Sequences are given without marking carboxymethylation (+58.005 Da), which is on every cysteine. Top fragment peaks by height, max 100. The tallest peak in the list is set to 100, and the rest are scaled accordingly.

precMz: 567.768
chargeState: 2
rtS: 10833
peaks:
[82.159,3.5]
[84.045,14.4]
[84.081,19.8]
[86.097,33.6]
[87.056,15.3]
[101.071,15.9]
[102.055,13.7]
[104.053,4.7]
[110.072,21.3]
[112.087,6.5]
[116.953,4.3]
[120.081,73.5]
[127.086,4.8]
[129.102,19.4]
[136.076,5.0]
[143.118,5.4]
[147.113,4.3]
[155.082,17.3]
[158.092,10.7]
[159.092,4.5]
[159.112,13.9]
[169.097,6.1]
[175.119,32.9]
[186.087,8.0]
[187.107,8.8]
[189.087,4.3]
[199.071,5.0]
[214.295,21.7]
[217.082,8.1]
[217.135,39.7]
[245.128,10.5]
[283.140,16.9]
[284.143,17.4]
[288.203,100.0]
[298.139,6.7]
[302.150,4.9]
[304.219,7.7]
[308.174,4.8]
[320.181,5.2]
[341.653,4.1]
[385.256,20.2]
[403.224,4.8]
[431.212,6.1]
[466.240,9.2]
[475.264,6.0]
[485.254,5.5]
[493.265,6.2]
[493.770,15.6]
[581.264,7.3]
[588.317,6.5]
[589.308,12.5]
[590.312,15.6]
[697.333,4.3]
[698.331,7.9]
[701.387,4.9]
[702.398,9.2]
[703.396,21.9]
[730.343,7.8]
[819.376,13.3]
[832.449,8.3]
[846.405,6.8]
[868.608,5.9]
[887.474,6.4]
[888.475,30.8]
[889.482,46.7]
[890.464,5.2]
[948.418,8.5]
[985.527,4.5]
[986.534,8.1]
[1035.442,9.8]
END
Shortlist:
1. VSECSWPIR [99%]
Modified residues: only the fixed ones
Theoretical neutral mass: 1133.5175 Da
Explained intensity: 32%
Bond coverage: 6 of 8
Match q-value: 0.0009
Precursor neutral mass: 1133.521 Da
Ion assignments:
- y2, 288.203
- immonium L/I, 86.097
- y1, 175.119
- y3, 385.256
- immonium E-H2O, 84.045
- a2, 159.112
- immonium E, 102.055
- y6, 819.376
- y1-NH3, 158.092
- y8, 1035.442
- b2, 187.107
- y7, 948.418
- b3-H2O, 298.139
- immonium R-NH3, 112.087
- b2-H2O, 169.097
- immonium W, 159.092

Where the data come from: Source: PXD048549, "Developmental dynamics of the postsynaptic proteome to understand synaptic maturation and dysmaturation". The study's record names Callithrix jacchus and Mus musculus. Experimental condition: health: normal; time: adult; extract: postsynaptic density fraction. Peptides were produced with trypsin as the protease. The measurements used Q Exactive HF-X as the mass spectrometer and HCD for fragmentation.